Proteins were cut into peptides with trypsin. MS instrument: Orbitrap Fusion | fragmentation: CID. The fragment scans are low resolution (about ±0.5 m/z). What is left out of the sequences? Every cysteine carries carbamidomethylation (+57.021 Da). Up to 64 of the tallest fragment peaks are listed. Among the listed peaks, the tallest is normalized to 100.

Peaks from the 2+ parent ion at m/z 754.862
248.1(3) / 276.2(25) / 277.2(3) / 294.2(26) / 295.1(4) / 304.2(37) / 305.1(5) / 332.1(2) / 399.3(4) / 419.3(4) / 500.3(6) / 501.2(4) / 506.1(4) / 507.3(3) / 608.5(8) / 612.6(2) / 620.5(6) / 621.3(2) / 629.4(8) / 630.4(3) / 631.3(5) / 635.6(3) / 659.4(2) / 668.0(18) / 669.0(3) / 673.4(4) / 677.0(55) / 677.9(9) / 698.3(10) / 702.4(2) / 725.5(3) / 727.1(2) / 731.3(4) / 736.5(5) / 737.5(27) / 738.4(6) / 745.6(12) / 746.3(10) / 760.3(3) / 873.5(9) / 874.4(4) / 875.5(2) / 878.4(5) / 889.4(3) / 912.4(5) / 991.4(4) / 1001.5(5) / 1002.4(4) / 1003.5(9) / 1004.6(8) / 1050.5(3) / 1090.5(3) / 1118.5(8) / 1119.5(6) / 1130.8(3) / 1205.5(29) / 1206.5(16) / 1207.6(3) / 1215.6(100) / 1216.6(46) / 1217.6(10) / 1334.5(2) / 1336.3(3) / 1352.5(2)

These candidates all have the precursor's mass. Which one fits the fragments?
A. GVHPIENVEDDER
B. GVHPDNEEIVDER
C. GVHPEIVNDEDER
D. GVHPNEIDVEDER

B fits best. The b and y ions that match come to 12 for A, 20 for B, 12 for C and 14 for D.

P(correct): 0.99
Ion assignments: 276.2 (b(3)-H2O) | 294.2 (b(3)) | 304.2 (y(2)) | 419.3 (y(3)) | 500.3 (y(4)-H2O) | 506.1 (b(5)) | 608.5 (y(10)²⁺) | 620.5 (b(6)) | 621.3 (b(6) M+1) | 631.3 (y(5)) | 668.0 (b(12)²⁺ or y(11)-H2O²⁺) | 677.0 (y(11)²⁺) | 731.3 (b(7)-H2O) | 878.4 (b(8)) | 889.4 (y(7)) | 991.4 (b(9)) | 1003.5 (y(8)) | 1090.5 (b(10)) | 1118.5 (y(9)) | 1119.5 (y(9) M+1) | 1205.5 (b(11)) | 1206.5 (b(11) M+1) | 1215.6 (y(10)) | 1216.6 (y(10) M+1) | 1334.5 (b(12))